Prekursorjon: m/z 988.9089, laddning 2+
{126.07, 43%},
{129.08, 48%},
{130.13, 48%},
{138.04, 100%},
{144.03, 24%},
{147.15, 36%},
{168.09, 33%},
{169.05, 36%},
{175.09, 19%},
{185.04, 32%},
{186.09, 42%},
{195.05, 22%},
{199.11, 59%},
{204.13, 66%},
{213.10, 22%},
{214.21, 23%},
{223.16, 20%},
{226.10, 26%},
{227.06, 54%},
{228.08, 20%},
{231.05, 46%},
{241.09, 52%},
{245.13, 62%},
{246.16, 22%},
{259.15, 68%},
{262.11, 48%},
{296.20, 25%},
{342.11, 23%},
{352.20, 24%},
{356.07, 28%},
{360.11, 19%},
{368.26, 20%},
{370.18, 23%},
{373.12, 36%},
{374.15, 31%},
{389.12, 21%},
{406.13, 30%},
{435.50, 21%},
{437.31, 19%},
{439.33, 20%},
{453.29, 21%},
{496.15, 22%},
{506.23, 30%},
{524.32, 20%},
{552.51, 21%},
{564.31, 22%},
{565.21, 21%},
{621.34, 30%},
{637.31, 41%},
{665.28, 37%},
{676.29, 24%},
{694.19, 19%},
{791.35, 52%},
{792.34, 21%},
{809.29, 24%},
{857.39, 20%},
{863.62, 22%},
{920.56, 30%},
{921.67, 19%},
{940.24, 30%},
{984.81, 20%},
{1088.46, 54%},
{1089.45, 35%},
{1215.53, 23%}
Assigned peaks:
147.15	y1 +K
262.11	y2 +D
506.23	y4 +DE
621.34	y5 +D
496.15	y9(2+)
1088.46	y10 +P
227.06	b2 +IL
356.07	b3 +E
665.28	b6 +GDH
129.08	y1-18
676.29	y13-98(2+)
791.35	b8-98
809.29	b16-98(2+)
199.11	a2
637.31	a6
1215.53	a12
940.24	precursor-98(2+)
792.34	b8-98 M+1
1089.45	y10 M+1
Best match: ILEGDHGS[+79.9663]PAGEIDDEDK (0.99)
PTMs: phosphorylation on S8; Calculated monoisotopic mass: 1975.8048 Da; Error: -0.8 ppm; Explained intensity: 34%; Bonds covered: 9 of 17; Species: Mus musculus; Precursor neutral mass: 1975.803 Da; Order taken from the database: G4-H6, G7-S8, A10-I13, D15-E16

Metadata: The sample comes from Mus musculus. Instrument for these spectra: Orbitrap Fusion Lumos. MS2 resolution: low (0.5 m/z tolerance).